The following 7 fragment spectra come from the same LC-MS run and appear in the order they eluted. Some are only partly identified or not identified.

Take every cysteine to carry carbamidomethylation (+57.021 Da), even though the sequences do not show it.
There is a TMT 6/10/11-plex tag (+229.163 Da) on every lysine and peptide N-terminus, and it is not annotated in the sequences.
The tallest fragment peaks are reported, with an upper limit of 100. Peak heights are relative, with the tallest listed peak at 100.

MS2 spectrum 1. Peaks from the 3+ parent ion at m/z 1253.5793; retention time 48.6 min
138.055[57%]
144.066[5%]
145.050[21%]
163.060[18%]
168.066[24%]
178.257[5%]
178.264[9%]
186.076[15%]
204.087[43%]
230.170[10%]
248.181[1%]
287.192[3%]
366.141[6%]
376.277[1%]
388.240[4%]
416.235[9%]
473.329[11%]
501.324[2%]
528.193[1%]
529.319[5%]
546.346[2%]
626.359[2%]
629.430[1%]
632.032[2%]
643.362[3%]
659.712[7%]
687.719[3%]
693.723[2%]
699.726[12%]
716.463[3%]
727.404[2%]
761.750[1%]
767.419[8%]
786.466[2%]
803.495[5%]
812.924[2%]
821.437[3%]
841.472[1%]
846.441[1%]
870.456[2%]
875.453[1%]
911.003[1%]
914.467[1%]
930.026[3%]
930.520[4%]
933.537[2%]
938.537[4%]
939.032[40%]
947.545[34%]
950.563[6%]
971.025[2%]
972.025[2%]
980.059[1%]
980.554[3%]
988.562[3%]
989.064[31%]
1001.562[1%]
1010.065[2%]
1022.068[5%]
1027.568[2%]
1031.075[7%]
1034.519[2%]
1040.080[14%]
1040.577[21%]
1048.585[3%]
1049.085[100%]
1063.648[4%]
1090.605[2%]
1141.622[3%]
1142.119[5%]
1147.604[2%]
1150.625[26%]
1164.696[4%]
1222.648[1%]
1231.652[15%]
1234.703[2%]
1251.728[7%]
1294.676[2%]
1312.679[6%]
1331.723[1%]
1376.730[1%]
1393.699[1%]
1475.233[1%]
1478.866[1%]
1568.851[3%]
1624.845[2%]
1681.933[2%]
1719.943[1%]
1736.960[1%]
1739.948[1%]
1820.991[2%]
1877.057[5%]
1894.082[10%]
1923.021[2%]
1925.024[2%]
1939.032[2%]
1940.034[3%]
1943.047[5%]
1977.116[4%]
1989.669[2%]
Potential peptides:
* GELN(+1864.63)STLFSSRPK, 0.90
Theoretical neutral mass: 3757.7067 Da
Bonds covered: 12 of 12
Labelled peaks:
| m/z | ion |
|---|---|
| 1049.085 | Y1^2+ |
| 138.055 | HexNAc fragment oxonium |
| 204.087 | HexNAc oxonium |
| 947.545 | Y0^2+ |
| 1150.625 | Y2^2+ |
| 168.066 | HexNAc-2H2O oxonium |
| 186.076 | HexNAc-H2O oxonium |
| 1231.652 | Y3^2+ |
| 699.726 | Y1^3+ |
| 473.329 | y2 |
| 230.170 | whole tag |
| 1894.082 | Y0 |
| 416.235 | b2 |
| 767.419 | Y2^3+ |
| 1251.728 | y9 |
| 950.563 | y6 |
| 366.141 | HexHexNAc oxonium |
| 1312.679 | Y4^2+ |
| 144.066 | HexNAc fragment oxonium |
| 529.319 | b3 |
| 803.495 | y5 |
| 1063.648 | y7 |
| 388.240 | a2 |
| 1164.696 | y8 |
| 643.362 | b4 |
| 287.192 | b1 |
| 716.463 | y4 |
| 821.437 | Y3^3+ |
| 501.324 | a3 |
| 933.537 | y6-17 |
| 632.032 | Y0^3+ |
| 786.466 | y5-17 |
| 1234.703 | y9-17 |
| 629.430 | y3 |
| 1393.699 | Y5^2+ |
| 875.453 | Y4^3+ |
| 376.277 | y1 |
| 1478.866 | y11 |
| 528.193 | Hex2HexNAc oxonium |

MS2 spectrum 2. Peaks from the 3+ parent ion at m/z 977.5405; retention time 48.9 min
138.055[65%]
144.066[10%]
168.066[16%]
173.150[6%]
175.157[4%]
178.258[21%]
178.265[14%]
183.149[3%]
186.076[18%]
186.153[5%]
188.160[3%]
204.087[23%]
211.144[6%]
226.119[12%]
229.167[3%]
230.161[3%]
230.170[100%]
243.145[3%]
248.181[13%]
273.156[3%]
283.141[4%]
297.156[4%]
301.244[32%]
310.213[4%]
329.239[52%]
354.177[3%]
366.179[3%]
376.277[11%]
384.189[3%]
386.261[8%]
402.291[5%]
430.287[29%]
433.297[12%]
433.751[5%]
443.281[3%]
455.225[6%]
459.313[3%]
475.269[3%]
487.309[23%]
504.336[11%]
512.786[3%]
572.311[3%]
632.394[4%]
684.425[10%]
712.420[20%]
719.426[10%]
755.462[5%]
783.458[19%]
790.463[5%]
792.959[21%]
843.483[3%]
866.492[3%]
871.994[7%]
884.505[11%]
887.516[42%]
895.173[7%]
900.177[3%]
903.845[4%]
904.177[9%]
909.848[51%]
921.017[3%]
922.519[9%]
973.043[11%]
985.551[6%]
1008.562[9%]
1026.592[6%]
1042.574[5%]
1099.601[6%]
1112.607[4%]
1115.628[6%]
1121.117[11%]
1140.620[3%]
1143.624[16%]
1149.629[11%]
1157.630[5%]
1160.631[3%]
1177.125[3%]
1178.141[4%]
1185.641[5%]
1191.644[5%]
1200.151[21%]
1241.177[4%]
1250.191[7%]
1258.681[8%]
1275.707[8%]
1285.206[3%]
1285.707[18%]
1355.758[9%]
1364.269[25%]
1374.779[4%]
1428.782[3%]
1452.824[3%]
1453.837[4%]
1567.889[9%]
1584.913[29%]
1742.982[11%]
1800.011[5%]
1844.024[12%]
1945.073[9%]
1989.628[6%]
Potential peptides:
* VTGPQATTGTPLVTMRPASQAGK with O-linked sugar of composition HexNAc1 (+203.079 Da); the site is not settled, 0.90
Labelled peaks:
| m/z | ion |
|---|---|
| 230.170 | whole tag |
| 138.055 | HexNAc fragment oxonium |
| 329.239 | b1 |
| 909.848 | Y0^3+ |
| 887.516 | y7 |
| 301.244 | a1 |
| 1584.913 | y13 |
| 430.287 | b2 |
| 1364.269 | Y0^2+ |
| 487.309 | b3 |
| 204.087 | HexNAc oxonium |
| 792.959 | y13^2+ |
| 1200.151 | y22^2+ |
| 712.420 | b5 |
| 783.458 | b6 |
| 186.076 | HexNAc-H2O oxonium |
| 168.066 | HexNAc-2H2O oxonium |
| 1143.624 | b10 |
| 433.297 | y2 |
| 226.119 | internal-PQ |
| 1844.024 | y16 |
| 1149.629 | y21^2+ |
| 973.043 | y17^2+ |
| 376.277 | y1 |
| 1121.117 | y20^2+ |
| 1742.982 | y15 |
| 504.336 | y3 |
| 884.505 | b7 |
| 684.425 | a5 |
| 719.426 | y5 |
| 144.066 | HexNAc fragment oxonium |
| 922.519 | y16^2+ |
| 1008.562 | y18^2+ |
| 1945.073 | y17 |
| 1567.889 | y13-17 |
| 1275.707 | y10 |
| 1258.681 | y10-17 |
| 871.994 | y15^2+ |
| 985.551 | b8 |
| 1026.592 | y8-17 |
| 1115.628 | a10 |
| 455.225 | internal-PASQA |
| 211.144 | internal-PL |
| 755.462 | a6 |
| 1191.644 | y22-17^2+ |
| 1157.630 | y9-17 |
| 402.291 | a2 |
| 1042.574 | b9 |
| 790.463 | y6 |
| 1374.779 | y11 |
| 632.394 | y4 |
| 310.213 | internal-PLV |
| 283.141 | internal-GPQ |
| 1112.607 | b20^2+ |
| 1453.837 | b13 isotope |
| 297.156 | internal-PQA |
| 1452.824 | b13 |
| 921.017 | b16^2+ |
| 384.189 | internal-TGPQ |
| 459.313 | a3 |
| 843.483 | y14^2+ |
| 183.149 | internal-PL-28 |
| 1140.620 | y21-18^2+ |
| 354.177 | internal-GPQA |
| 866.492 | b7-18 |

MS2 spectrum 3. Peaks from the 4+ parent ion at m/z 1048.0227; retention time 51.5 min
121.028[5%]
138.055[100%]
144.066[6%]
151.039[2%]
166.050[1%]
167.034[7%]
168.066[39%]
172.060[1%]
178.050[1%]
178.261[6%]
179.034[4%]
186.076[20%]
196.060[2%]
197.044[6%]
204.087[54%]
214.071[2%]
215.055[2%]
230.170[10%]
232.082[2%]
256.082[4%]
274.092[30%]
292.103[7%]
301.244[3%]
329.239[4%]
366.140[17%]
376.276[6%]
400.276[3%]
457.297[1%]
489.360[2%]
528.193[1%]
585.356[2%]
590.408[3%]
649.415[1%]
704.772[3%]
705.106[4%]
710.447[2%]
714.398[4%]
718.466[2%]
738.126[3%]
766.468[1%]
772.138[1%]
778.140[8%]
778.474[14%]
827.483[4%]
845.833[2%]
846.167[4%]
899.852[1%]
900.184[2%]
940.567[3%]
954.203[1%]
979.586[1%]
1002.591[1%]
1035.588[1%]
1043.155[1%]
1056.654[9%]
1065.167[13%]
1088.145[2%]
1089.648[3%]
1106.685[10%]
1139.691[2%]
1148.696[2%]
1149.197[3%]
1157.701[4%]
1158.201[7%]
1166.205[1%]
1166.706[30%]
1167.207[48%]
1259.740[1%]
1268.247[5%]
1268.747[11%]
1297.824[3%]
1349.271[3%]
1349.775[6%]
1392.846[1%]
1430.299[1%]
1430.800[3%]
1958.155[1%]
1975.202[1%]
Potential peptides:
* VAGQELLKNQTLK carrying about 2060 Da of N-glycan of unsettled composition, 0.90
Labelled peaks:
| m/z | ion |
|---|---|
| 138.055 | HexNAc fragment oxonium |
| 204.087 | HexNAc oxonium |
| 1167.207 | Y1^2+ isotope |
| 168.066 | HexNAc-2H2O oxonium |
| 274.092 | NeuAc-H2O oxonium |
| 1166.706 | Y1^2+ |
| 186.076 | HexNAc-H2O oxonium |
| 366.140 | HexHexNAc oxonium |
| 778.474 | Y1^3+ isotope |
| 1065.167 | Y0^2+ |
| 1268.747 | Y2^2+ isotope |
| 230.170 | whole tag |
| 778.140 | Y1^3+ |
| 292.103 | NeuAc oxonium |
| 144.066 | HexNAc fragment oxonium |
| 376.276 | y1 |
| 1349.775 | Y3^2+ isotope |
| 1268.247 | Y2^2+ |
| 827.483 | b6 |
| 846.167 | Y2^3+ isotope |
| 329.239 | b1 |
| 714.398 | b5 |
| 940.567 | b7 |
| 590.408 | y3 |
| 1297.824 | b8 |
| 400.276 | b2 |
| 1349.271 | Y3^2+ |
| 1430.800 | Y4^2+ isotope |
| 301.244 | a1 |
| 718.466 | y4 |
| 489.360 | y2 |
| 845.833 | Y2^3+ |
| 900.184 | Y3^3+ isotope |
| 710.447 | Y0^3+ |
| 585.356 | b4 |
| 457.297 | b3 |
| 649.415 | b8^2+ |
| 1430.299 | Y4^2+ |
| 899.852 | Y3^3+ |
| 528.193 | Hex2HexNAc oxonium |

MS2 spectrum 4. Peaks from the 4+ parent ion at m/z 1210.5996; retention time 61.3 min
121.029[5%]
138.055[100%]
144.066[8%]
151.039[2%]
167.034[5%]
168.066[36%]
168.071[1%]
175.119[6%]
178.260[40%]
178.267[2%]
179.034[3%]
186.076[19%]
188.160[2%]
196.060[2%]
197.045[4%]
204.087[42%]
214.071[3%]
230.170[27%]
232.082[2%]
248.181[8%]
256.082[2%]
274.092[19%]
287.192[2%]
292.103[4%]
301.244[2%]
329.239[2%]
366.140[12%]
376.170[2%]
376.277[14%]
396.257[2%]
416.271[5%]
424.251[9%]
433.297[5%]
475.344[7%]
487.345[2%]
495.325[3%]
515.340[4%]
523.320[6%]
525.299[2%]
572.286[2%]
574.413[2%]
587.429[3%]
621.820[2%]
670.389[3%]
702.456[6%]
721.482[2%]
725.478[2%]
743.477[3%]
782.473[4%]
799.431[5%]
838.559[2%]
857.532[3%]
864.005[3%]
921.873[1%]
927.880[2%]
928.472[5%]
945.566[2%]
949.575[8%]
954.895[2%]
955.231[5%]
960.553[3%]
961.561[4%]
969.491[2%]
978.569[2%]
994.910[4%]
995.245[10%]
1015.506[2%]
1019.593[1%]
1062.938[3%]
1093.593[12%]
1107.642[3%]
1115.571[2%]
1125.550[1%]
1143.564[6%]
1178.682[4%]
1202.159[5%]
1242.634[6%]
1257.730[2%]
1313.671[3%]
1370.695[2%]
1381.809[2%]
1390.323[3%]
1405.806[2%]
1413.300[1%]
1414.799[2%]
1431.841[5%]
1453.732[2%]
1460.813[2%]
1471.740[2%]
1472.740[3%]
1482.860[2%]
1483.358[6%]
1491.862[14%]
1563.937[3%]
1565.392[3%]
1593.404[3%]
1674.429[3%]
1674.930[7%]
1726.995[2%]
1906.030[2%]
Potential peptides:
* KDFEDLKYPVNGSLVIVR plus an N-glycan near 2060 Da; its composition is open, 0.90
Labelled peaks:
| m/z | ion |
|---|---|
| 138.055 | HexNAc fragment oxonium |
| 204.087 | HexNAc oxonium |
| 168.066 | HexNAc-2H2O oxonium |
| 230.170 | whole tag |
| 186.076 | HexNAc-H2O oxonium |
| 274.092 | NeuAc-H2O oxonium |
| 1491.862 | Y1^2+ |
| 1093.593 | b5 |
| 366.140 | HexHexNAc oxonium |
| 995.245 | Y1^3+ isotope |
| 144.066 | HexNAc fragment oxonium |
| 1674.930 | Y3^2+ isotope |
| 702.456 | b2 |
| 175.119 | y1 |
| 782.473 | b7^2+ |
| 994.910 | Y1^3+ |
| 292.103 | NeuAc oxonium |
| 1390.323 | Y0^2+ |
| 1593.404 | Y2^2+ |
| 864.005 | b8^2+ |
| 587.429 | b1 |
| 743.477 | y7 |
| 1563.937 | b7 |
| 960.553 | b4-18 |
| 1674.429 | Y3^2+ |
| 1726.995 | b8 |
| 978.569 | b4 |

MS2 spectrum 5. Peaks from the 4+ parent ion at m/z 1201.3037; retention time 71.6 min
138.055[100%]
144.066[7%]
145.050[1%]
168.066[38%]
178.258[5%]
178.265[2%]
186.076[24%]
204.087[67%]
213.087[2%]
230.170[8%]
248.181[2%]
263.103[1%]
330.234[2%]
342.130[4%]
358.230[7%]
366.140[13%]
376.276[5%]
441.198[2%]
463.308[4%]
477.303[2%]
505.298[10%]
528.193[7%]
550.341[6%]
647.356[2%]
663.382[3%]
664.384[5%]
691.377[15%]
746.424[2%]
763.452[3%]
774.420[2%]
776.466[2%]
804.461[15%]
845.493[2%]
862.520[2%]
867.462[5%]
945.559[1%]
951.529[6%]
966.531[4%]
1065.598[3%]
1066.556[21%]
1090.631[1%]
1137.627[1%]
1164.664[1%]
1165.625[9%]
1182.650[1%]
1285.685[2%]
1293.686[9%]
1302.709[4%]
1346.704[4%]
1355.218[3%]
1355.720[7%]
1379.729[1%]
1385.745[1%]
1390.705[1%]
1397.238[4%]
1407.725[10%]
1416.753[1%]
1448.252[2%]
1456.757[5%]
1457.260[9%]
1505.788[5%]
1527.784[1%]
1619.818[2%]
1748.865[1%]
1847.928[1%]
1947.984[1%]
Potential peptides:
* QFWIFDVQNPDEVVVNSSK with an N-glycan of about 2093 Da, composition not settled, 0.90
Labelled peaks:
| m/z | ion |
|---|---|
| 138.055 | HexNAc fragment oxonium |
| 204.087 | HexNAc oxonium |
| 168.066 | HexNAc-2H2O oxonium |
| 186.076 | HexNAc-H2O oxonium |
| 1066.556 | b6 |
| 691.377 | b3 |
| 804.461 | b4 |
| 366.140 | HexHexNAc oxonium |
| 505.298 | b2 |
| 1407.725 | b9 |
| 1457.260 | Y1^2+ isotope |
| 1293.686 | b8 |
| 1165.625 | b7 |
| 230.170 | whole tag |
| 358.230 | b1 |
| 528.193 | Hex2HexNAc oxonium |
| 1355.720 | Y0^2+ isotope |
| 144.066 | HexNAc fragment oxonium |
| 550.341 | y3 |
| 951.529 | b5 |
| 664.384 | y4 |
| 1456.757 | Y1^2+ |
| 376.276 | y1 |
| 463.308 | y2 |
| 342.130 | internal-PDE |
| 1302.709 | y10 |
| 663.382 | a3 |
| 1355.218 | Y0^2+ |
| 763.452 | y5 |
| 1619.818 | b11 |
| 1285.685 | y10-17 |
| 441.198 | internal-PDEV |
| 746.424 | y5-17 |
| 647.356 | y4-17 |
| 776.466 | a4 |
| 862.520 | y6 |
| 845.493 | y6-17 |
| 330.234 | a1 |
| 477.303 | a2 |
| 213.087 | internal-PD |
| 1416.753 | y11 |
| 1847.928 | b13 |
| 1090.631 | y8 |
| 1137.627 | a7 |
| 1379.729 | a9 |
| 1390.705 | b9-17 |
| 263.103 | internal-FD |
| 1527.784 | y12-17 |

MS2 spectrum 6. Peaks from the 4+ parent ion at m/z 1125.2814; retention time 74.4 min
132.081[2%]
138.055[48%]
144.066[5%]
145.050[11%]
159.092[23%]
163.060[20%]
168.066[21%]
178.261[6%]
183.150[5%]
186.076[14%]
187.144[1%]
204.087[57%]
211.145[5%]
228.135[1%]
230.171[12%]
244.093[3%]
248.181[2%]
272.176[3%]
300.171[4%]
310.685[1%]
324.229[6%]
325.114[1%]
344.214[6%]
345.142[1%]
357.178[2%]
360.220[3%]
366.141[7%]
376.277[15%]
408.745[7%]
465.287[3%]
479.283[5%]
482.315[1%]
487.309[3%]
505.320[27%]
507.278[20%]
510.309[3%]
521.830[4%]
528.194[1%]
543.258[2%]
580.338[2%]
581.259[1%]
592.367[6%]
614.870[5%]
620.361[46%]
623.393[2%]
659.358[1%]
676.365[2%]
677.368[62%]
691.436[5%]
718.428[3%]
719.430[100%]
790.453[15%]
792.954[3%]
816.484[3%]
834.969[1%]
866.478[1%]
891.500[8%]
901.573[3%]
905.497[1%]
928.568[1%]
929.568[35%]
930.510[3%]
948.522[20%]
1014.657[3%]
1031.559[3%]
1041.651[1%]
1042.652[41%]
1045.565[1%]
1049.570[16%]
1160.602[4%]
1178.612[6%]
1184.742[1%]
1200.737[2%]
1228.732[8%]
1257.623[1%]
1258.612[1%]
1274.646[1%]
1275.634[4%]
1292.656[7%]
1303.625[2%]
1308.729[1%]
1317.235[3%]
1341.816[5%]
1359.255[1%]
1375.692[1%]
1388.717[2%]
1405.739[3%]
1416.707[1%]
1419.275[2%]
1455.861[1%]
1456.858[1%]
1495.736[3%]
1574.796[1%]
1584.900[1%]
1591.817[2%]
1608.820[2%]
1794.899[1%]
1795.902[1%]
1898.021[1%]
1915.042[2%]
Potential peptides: unidentified

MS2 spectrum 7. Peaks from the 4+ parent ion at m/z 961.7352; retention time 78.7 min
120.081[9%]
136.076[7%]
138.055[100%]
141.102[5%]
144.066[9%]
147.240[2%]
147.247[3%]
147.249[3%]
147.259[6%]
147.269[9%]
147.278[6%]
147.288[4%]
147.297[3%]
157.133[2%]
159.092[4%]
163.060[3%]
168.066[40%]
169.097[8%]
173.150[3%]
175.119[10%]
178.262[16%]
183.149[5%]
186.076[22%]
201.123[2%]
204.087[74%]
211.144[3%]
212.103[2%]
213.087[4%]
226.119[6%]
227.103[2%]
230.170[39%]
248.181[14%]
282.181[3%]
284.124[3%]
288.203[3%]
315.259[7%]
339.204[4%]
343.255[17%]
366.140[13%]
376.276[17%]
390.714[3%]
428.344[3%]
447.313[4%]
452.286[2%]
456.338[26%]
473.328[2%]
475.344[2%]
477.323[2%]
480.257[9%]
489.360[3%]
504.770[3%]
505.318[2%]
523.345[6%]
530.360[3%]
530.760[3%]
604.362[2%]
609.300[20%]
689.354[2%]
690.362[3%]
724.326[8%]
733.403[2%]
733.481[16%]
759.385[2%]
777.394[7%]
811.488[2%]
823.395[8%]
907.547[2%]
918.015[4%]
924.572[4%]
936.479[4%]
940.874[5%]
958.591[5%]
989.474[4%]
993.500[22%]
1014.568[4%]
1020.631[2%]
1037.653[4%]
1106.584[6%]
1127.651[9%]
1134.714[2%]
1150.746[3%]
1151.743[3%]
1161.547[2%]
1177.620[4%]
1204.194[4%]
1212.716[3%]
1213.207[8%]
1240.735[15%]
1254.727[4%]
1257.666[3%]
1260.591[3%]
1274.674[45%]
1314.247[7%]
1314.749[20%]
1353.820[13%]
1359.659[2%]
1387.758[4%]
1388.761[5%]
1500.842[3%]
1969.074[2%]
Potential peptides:
* ILPN(+1419.50)GSLLLPAIGIVDEGTFR, 0.90
Theoretical neutral mass: 3842.9013 Da
Bonds covered: 15 of 20
Labelled peaks:
| m/z | ion |
|---|---|
| 138.055 | HexNAc fragment oxonium |
| 204.087 | HexNAc oxonium |
| 1274.674 | y12 |
| 168.066 | HexNAc-2H2O oxonium |
| 230.170 | whole tag |
| 456.338 | b2 |
| 993.500 | y9 |
| 186.076 | HexNAc-H2O oxonium |
| 1314.749 | Y1^2+ isotope |
| 609.300 | y5 |
| 343.255 | b1 |
| 366.140 | HexHexNAc oxonium |
| 175.119 | y1 |
| 120.081 | imm(F) |
| 480.257 | y4 |
| 144.066 | HexNAc fragment oxonium |
| 1213.207 | Y0^2+ isotope |
| 169.097 | internal-PA |
| 823.395 | y7 |
| 724.326 | y6 |
| 1314.247 | Y1^2+ |
| 315.259 | a1 |
| 1106.584 | y10 |
| 1388.761 | y13 isotope |
| 183.149 | internal-LP-28 |
| 141.102 | internal-PA-28 |
| 1037.653 | b8 |
| 339.204 | internal-PAIG |
| 1387.758 | y13 |
| 936.479 | y8 |
| 924.572 | b7 |
| 1177.620 | y11 |
| 282.181 | internal-LPA |
| 1212.716 | Y0^2+ |
| 1151.743 | b9 isotope |
| 1150.746 | b9 |
| 211.144 | internal-LP |
| 1500.842 | y14 |
| 428.344 | a2 |
| 212.103 | internal-PN |
| 452.286 | internal-PAIGI |
| 1020.631 | b8-17 |
| 907.547 | b7-17 |
| 201.123 | internal-SL |
| 1969.074 | y19 |
| 811.488 | b6 |

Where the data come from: Species sampled: Cricetulus griseus. RIPA lysis, DTT/iodoacetamide, SP3 cleanup, on-bead trypsin digestion, TMT10plex labelling, pooling, basic reversed-phase fractionation into 24 fractions; nanoLC C18 90 min gradient, Orbitrap Fusion Lumos, data-dependent top-15 HCD MS2. The digest was prepared with trypsin. MS2 spectra: HCD, acquired on Orbitrap Fusion Lumos.